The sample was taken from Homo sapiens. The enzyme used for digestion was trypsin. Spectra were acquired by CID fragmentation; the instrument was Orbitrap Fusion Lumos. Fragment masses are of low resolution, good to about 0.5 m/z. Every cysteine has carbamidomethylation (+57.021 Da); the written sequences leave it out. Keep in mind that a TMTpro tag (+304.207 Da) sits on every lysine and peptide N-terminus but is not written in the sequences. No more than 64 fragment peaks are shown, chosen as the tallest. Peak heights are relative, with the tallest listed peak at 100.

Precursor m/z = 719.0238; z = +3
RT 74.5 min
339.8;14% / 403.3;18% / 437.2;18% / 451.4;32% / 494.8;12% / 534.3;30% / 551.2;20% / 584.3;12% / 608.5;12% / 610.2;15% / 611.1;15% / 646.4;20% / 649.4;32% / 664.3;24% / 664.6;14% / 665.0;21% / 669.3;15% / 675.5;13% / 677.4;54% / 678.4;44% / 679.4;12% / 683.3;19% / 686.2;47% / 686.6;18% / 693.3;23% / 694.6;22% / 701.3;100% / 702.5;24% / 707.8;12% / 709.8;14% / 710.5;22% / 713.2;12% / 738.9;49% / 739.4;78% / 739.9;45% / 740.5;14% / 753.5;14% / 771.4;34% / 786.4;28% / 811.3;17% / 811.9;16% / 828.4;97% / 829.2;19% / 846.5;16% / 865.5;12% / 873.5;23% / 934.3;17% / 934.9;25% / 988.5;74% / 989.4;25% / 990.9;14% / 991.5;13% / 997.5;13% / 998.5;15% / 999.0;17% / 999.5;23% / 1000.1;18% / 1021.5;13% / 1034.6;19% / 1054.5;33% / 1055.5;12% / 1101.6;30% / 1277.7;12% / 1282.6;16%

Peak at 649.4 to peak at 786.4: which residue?
It works out to 137.0, which fits histidine (H) (residue mass 137.1).

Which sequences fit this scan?
ESSYGPEIDSHDFVLR, 0.99

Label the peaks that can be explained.
828.4 b5, 988.5 y8, 771.4 b4, 1054.5 b7, 649.4 y5, 1101.6 y9, 534.3 y4, 786.4 y6, 934.9 b14^2, 989.4 y8 13C, 664.3 y11^2, 873.5 y7, 693.3 y12^2, 551.2 y9^2, 829.2 b5 13C, 437.2 y7^2 or y11-H2O^3, 811.3 b12^2, 1282.6 b9, 990.9 b15^2, 584.3 b8^2, 1055.5 b7 13C, 494.8 y8^2, 608.5 b3, 713.2 prec-H2O^3